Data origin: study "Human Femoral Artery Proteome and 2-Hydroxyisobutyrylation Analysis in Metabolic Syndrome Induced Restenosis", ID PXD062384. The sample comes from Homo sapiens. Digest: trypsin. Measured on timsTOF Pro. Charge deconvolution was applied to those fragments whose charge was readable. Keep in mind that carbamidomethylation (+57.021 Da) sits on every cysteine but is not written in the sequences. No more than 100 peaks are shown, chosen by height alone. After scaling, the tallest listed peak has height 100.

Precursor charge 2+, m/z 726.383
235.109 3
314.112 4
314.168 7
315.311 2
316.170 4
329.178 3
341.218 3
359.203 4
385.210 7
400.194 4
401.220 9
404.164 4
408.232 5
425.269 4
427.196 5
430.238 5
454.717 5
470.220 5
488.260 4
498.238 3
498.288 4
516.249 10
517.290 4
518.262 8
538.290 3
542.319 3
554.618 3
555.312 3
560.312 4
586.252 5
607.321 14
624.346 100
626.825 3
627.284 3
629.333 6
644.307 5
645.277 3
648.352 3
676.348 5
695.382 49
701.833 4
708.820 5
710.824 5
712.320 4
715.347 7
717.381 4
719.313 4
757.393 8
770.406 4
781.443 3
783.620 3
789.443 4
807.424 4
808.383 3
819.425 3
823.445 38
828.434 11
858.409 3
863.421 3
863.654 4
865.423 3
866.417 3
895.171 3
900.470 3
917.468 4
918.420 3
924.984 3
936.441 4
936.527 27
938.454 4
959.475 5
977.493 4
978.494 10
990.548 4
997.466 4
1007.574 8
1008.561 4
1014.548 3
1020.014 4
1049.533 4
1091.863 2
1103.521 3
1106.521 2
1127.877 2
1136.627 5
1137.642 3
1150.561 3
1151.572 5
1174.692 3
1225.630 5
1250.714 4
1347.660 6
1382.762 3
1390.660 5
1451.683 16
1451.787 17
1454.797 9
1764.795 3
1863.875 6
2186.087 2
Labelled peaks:
| m/z | ion |
|---|---|
| 624.346 | y6 |
| 695.382 | y7 |
| 823.445 | y8 |
| 936.527 | y9 |
| 607.321 | y6-NH3 |
| 828.434 | b8 |
| 516.249 | b5 |
| 757.393 | b7 |
| 1007.574 | y10 |
| 385.210 | internal AIEA |
| 629.333 | b6 |
| 430.238 | y4 |
| 427.196 | b4-H2O |
| 717.381 | precursor-H2O++ |
| 316.170 | b3 |
| 990.548 | y10-NH3 |
| 359.203 | y3 |
| 498.238 | b5-H2O |
Likeliest peptide: MAIEALQAPPAPSR 90%
Calculated monoisotopic mass: 1450.7602 Da | Share of listed intensity explained: 47% | Bond coverage: 8 of 13 | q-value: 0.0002 | Protein's organism: Homo sapiens | Precursor neutral mass: 1450.751 Da | Residues the ladder does not order: M1-I3, P12-R14